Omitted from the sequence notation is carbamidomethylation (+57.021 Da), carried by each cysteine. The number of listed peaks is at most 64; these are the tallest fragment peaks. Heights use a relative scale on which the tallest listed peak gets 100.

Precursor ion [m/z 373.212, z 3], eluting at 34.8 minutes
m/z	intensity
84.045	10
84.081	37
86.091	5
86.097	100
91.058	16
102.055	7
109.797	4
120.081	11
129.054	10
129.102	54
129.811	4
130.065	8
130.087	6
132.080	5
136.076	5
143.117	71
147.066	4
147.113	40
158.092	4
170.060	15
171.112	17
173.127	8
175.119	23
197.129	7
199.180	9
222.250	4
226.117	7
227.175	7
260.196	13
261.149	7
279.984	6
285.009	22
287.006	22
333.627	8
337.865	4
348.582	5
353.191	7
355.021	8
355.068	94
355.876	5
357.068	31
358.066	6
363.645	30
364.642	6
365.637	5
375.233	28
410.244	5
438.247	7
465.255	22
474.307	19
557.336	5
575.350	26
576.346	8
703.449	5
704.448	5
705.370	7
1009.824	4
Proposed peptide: GLEDKTVTVR
Estimated probability: 99%
Modified residues: none
Formula: C47H84N14O17
Calculated monoisotopic mass: 1116.6139 Da
Cleavages seen: 6 of 9
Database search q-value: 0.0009
Source protein: Lyase (BATR1942_08790, A0ABM5LXT6)
Species: Bacillus atrophaeus
Precursor neutral mass: 1116.614 Da
Ion assignments: 84.045 [immonium E-H2O], 84.081 [immonium K-NH3], 86.097 [immonium L/I], 102.055 [immonium E], 143.117 [a2], 158.092 [y1-NH3], 171.112 [b2], 175.119 [y1], 375.233 [y3], 465.255 [y8-H2O(2+)], 474.307 [y4], 557.336 [y5-H2O], 575.350 [y5], 703.449 [y6]

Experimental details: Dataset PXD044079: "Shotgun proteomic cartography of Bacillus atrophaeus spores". The sample originates from Bacillus atrophaeus ATCC 9372. Spore proteins briefly migrated on SDS-PAGE, excised as a single band, trypsin digested, and analysed by LC-MS/MS on a Q Exactive HF. Proteins were digested with trypsin. Instrument = Q Exactive HF.